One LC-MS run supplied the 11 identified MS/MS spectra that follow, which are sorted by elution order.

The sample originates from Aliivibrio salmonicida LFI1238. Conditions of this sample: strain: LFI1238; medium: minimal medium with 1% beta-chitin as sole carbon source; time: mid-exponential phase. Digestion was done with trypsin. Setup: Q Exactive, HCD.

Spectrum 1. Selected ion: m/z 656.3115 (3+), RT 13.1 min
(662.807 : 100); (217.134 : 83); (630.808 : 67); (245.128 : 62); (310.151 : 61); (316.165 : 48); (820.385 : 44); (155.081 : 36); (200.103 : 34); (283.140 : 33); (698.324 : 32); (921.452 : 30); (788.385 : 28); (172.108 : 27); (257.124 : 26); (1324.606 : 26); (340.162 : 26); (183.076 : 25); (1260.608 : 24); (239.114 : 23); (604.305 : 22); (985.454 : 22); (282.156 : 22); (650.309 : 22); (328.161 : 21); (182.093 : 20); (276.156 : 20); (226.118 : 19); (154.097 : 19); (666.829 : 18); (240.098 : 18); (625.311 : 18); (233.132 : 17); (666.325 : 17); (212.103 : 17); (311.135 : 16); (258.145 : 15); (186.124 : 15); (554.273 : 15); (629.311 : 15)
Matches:
1. QAGAPFAPGANPM(+15.99)HGRDEK [90%]
Taxon: Aliivibrio salmonicida
Assigned peaks: 155.081 internal-PG, 172.108 a(2), 182.093 b(2)-H2O, 183.076 b(2)-NH3, 200.103 b(2), 212.103 internal-NP, 217.134 internal-PF-CO, 226.118 internal-GAP, 239.114 b(3)-H2O, 240.098 b(3)-NH3, 245.128 internal-PF, 257.124 b(3), 258.145 y(2)-H2O, 276.156 y(2), 283.140 internal-ANP, 310.151 b(4)-H2O, 311.135 b(4)-NH3, 316.165 internal-APF, 328.161 b(4), 340.162 internal-PGAN, 554.273 b(6)-H2O, 604.305 y(5), 625.311 b(7)-H2O, 630.808 y(12)-CH4SO++, 650.309 precursor-H2O+++, 662.807 y(12)++, 666.325 y(13)-CH4SO++, 666.829 y(13)-CH4SO++ isotope, 698.324 y(13)++, 788.385 y(15)-CH4SO++, 820.385 y(15)++, 921.452 y(8)-CH4SO, 985.454 y(8), 1260.608 y(12)-CH4SO, 1324.606 y(12)

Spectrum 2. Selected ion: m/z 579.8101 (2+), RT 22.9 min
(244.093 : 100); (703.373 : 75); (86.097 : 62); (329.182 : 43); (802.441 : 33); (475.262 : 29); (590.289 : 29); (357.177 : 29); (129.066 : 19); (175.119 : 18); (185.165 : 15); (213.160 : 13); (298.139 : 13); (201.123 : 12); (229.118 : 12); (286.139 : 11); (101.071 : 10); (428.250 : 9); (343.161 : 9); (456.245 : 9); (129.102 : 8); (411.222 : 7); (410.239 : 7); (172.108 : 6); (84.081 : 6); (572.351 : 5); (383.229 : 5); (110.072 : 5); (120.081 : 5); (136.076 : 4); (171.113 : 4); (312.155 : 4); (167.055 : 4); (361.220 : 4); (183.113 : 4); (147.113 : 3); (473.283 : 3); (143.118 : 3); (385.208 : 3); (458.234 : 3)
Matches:
1. AGDLVIDNSVR [99%]
Taxon: Aliivibrio salmonicida
Assigned peaks: 86.097 L/I immonium, 101.071 a(2), 129.066 b(2), 175.119 y(1), 185.165 internal-LV-CO, 201.123 internal-DL-CO, 213.160 internal-LV, 229.118 internal-DL, 244.093 b(3), 286.139 internal-GDL, 329.182 a(4), 343.161 internal-IDN, 357.177 b(4), 361.220 y(3), 385.208 internal-GDLV, 428.250 a(5), 456.245 b(5), 458.234 y(4)-NH3, 475.262 y(4), 590.289 y(5), 703.373 y(6), 802.441 y(7)

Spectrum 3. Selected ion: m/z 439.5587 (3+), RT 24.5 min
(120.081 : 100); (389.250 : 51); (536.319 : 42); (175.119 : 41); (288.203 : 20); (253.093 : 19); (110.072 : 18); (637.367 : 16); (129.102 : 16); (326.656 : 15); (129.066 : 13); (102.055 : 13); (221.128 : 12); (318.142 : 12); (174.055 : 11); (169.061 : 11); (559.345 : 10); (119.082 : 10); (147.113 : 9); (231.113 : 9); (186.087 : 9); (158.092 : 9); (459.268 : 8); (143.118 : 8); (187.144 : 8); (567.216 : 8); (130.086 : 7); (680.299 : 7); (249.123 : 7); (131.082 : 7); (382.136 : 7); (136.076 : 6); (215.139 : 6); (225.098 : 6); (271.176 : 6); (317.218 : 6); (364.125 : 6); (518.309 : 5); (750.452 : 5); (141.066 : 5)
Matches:
1. GQDHELTFTLR [99%]
Taxon: Aliivibrio salmonicida
Assigned peaks: 102.055 E immonium, 110.072 H immonium, 120.081 F immonium, 158.092 a(2), 169.061 b(2)-NH3, 175.119 y(1), 186.087 b(2), 187.144 internal-LT-CO, 215.139 internal-LT, 221.128 internal-TF-CO, 225.098 internal-DH-CO, 231.113 internal-TF-H2O, 249.123 internal-TF, 253.093 internal-DH, 271.176 y(2)-NH3, 288.203 y(2), 364.125 internal-DHE-H2O, 382.136 internal-DHE, 389.250 y(3), 518.309 y(4)-H2O, 536.319 y(4), 567.216 b(5), 637.367 y(5), 680.299 b(6), 750.452 y(6)

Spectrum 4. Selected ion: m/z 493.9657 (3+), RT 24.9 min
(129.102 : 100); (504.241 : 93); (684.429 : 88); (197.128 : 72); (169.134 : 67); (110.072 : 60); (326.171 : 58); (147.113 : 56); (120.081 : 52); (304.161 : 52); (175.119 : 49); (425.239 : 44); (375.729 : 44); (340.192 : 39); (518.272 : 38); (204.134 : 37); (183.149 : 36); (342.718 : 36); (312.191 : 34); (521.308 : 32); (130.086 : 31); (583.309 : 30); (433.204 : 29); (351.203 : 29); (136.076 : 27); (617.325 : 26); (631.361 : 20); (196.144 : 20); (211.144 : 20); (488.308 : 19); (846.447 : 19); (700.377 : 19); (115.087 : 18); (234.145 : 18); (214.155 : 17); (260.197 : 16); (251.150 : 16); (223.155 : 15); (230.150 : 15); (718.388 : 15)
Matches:
1. QLTKEPVPVEVLK [90%]
Taxon: Aliivibrio salmonicida
Assigned peaks: 129.102 y(1)-H2O, 130.086 y(1)-NH3, 147.113 y(1), 214.155 a(2), 260.197 y(2), 326.171 b(3)-NH3, 340.192 b(6)-H2O++, 342.718 y(6)++, 425.239 internal-VPVE, 488.308 y(4), 583.309 b(5)-NH3, 684.429 y(6)

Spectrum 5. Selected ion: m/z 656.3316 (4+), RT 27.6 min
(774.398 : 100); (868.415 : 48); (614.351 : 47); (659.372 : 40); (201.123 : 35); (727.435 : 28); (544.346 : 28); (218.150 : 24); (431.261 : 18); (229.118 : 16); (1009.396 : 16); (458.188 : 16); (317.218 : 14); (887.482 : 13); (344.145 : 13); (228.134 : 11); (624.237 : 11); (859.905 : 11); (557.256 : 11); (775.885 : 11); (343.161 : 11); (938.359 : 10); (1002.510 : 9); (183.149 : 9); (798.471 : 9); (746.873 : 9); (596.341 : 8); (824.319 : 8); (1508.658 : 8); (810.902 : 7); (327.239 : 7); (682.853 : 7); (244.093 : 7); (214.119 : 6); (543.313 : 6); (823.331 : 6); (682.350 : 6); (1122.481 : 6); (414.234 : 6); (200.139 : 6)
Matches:
1. KVVESAIANAEHNEGADIDDLNVAK [99%]
Taxon: Aliivibrio salmonicida
Assigned peaks: 200.139 y(2)-H2O, 201.123 y(2)-NH3, 214.119 internal-NV, 218.150 y(2), 228.134 internal-LN, 229.118 internal-VE, 244.093 internal-NE, 317.218 y(3), 327.239 b(3), 343.161 internal-DLN, 344.145 internal-DID, 414.234 y(4)-NH3, 431.261 y(4), 458.188 internal-DDLN, 543.313 b(5), 544.346 y(5), 596.341 b(6)-H2O, 614.351 b(6), 659.372 y(6), 682.350 b(13)++, 682.853 b(13)++ isotope, 727.435 b(7), 746.873 b(14)++, 774.398 y(7), 798.471 b(8), 810.902 b(16)++, 859.905 b(17)-NH3++, 868.415 b(17)++, 887.482 y(8), 1002.510 y(9)

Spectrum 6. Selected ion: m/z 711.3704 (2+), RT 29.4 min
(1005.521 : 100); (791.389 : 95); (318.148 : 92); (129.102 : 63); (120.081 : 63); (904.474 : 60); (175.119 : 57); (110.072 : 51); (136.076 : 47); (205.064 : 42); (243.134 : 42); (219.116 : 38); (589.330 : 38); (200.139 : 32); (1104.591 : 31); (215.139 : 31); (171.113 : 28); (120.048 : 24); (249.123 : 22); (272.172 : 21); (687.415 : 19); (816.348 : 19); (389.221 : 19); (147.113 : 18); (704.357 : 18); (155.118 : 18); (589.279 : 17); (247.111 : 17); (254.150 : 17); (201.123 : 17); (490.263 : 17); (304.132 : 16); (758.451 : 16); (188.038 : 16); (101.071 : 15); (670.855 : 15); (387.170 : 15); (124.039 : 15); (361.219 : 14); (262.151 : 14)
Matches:
1. IGM(+15.99)VTISDVEVSR [99%]
Taxon: Aliivibrio salmonicida
Assigned peaks: 171.113 b(2), 175.119 y(1), 201.123 internal-VT, 205.064 internal-GM(+15.99), 215.139 internal-TI, 219.116 internal-M(+15.99)V-CO, 247.111 internal-M(+15.99)V, 254.150 b(3)-CH4SO, 262.151 y(2), 304.132 internal-GM(+15.99)V, 318.148 b(3), 361.219 y(3), 490.263 y(4), 589.330 y(5), 704.357 y(6), 791.389 y(7), 904.474 y(8), 1005.521 y(9), 1104.591 y(10)

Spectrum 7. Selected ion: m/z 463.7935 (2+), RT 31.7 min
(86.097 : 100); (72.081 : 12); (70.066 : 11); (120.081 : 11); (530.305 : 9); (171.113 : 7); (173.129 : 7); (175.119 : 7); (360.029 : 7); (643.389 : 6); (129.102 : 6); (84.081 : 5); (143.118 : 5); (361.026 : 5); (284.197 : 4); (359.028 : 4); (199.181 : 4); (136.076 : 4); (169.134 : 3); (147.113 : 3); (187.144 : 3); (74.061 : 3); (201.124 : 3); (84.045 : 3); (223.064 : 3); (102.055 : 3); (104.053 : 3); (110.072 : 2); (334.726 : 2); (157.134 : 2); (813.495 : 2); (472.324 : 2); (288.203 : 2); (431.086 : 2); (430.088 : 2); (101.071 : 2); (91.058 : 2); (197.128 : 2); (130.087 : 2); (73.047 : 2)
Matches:
1. LGLLNQLR [99%]
Taxon: Aliivibrio salmonicida
Assigned peaks: 84.045 Q-NH3 immonium, 86.097 L/I immonium, 101.071 Q immonium, 143.118 a(2), 171.113 b(2), 175.119 y(1), 284.197 b(3), 288.203 y(2), 530.305 y(4), 643.389 y(5), 813.495 y(7)

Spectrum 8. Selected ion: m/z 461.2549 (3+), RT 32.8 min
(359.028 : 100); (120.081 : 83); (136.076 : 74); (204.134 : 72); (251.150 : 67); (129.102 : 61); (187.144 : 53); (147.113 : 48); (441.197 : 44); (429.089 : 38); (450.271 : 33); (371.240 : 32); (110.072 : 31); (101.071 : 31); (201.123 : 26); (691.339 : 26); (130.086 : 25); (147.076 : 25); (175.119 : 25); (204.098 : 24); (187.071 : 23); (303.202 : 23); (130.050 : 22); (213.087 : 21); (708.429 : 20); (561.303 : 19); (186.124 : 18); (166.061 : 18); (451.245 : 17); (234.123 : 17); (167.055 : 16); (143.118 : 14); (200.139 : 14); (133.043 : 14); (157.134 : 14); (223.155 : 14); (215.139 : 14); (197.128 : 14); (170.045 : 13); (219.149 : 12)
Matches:
1. LHPDIDLQFVGK [99%]
Taxon: Aliivibrio salmonicida
Assigned peaks: 101.071 Q immonium, 110.072 H immonium, 120.081 F immonium, 129.102 y(1)-H2O, 130.086 y(1)-NH3, 147.113 y(1), 186.124 y(2)-H2O, 204.134 y(2), 223.155 a(2), 251.150 b(2), 303.202 y(3), 441.197 internal-PDID, 450.271 y(4), 561.303 y(5)-NH3, 691.339 b(6)

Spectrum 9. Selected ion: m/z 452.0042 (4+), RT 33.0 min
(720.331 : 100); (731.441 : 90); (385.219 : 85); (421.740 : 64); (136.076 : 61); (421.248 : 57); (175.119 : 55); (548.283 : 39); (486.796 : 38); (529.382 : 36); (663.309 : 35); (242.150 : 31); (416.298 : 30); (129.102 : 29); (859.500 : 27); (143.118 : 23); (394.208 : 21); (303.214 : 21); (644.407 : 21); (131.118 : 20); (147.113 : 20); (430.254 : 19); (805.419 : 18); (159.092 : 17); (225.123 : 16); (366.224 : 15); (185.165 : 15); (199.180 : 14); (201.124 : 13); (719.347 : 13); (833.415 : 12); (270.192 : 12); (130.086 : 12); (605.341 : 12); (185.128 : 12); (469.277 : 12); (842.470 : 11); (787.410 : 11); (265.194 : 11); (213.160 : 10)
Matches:
1. RLDYDGIIQSDILKR [99%]
Taxon: Aliivibrio salmonicida
Assigned peaks: 136.076 Y immonium, 175.119 y(1), 242.150 internal-IQ, 265.194 y(4)++, 270.192 b(2), 303.214 y(2), 366.224 y(6)++, 385.219 b(3), 416.298 y(3), 421.248 y(7)-H2O++, 421.740 y(7)-NH3++, 430.254 y(7)++, 486.796 y(8)++, 529.382 y(4), 548.283 b(4), 644.407 y(5), 663.309 b(5), 720.331 b(6), 731.441 y(6), 805.419 a(7), 833.415 b(7), 842.470 y(7)-NH3, 859.500 y(7)

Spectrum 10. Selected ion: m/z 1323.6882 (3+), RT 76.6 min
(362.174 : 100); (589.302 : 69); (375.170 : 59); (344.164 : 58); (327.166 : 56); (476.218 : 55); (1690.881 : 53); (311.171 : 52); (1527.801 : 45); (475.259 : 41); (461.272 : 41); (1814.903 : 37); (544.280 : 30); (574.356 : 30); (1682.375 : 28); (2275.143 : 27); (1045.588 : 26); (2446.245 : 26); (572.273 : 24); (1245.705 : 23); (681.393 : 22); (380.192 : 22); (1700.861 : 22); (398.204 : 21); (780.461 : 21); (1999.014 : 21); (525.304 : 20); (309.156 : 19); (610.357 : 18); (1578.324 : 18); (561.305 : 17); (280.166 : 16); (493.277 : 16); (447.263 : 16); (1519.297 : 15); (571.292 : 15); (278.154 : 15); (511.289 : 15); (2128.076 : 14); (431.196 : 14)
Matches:
1. ITM(+15.99)LNPQTPVNSIVAVFEAINTC(+57.02)GHSITEQLLTNVK [90%]
Taxon: Aliivibrio salmonicida
Assigned peaks: 309.156 internal-PQT-H2O, 311.171 internal-PVN, 327.166 internal-PQT, 344.164 b(3)-H2O, 362.174 b(3), 375.170 internal-M(+15.99)LN, 398.204 internal-PVNS, 447.263 a(4), 461.272 y(4), 475.259 b(4), 476.218 internal-TM(+15.99)LN, 511.289 internal-PVNSI, 525.304 b(5)-CH4SO, 561.305 a(5), 571.292 b(5)-H2O, 572.273 b(5)-NH3, 574.356 y(5), 589.302 b(5), 610.357 internal-PVNSIV, 1045.588 y(9), 1245.705 y(11), 1519.297 y(28)-NH3++, 1527.801 y(28)++, 1578.324 y(29)++, 1682.375 y(31)-NH3++, 1690.881 y(31)++, 1700.861 y(15), 1814.903 y(16), 1999.014 y(18), 2128.076 y(19), 2275.143 y(20)

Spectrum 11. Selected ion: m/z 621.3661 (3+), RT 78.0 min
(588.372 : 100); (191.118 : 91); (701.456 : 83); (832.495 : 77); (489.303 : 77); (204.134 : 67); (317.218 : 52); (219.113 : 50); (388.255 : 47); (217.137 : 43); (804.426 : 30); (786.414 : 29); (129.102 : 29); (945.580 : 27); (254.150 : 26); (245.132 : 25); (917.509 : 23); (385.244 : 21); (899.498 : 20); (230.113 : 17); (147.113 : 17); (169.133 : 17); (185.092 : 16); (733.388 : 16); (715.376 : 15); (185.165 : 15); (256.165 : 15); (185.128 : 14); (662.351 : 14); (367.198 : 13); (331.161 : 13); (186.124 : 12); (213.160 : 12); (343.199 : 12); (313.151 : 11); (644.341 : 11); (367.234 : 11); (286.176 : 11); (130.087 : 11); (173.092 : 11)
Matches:
1. AFTTQLAALLMLVTALGK [99%]
Taxon: Aliivibrio salmonicida
Assigned peaks: 129.102 y(1)-H2O, 130.087 y(1)-NH3, 147.113 y(1), 173.092 internal-TA, 185.128 internal-LA, 185.165 internal-LV-CO, 186.124 y(2)-H2O, 191.118 a(2), 204.134 y(2), 213.160 internal-LV, 217.137 internal-LM-CO, 219.113 b(2), 230.113 internal-TQ, 245.132 internal-LM, 256.165 internal-LAA, 286.176 y(6)-NH3++, 313.151 internal-TTQ-H2O, 317.218 y(3), 331.161 internal-TTQ, 343.199 internal-TQL, 385.244 internal-LVTA, 388.255 y(4), 489.303 y(5), 588.372 y(6), 644.341 b(6)-H2O, 662.351 b(6), 701.456 y(7), 715.376 b(7)-H2O, 733.388 b(7), 786.414 b(8)-H2O, 804.426 b(8), 832.495 y(8), 899.498 b(9)-H2O, 917.509 b(9), 945.580 y(9)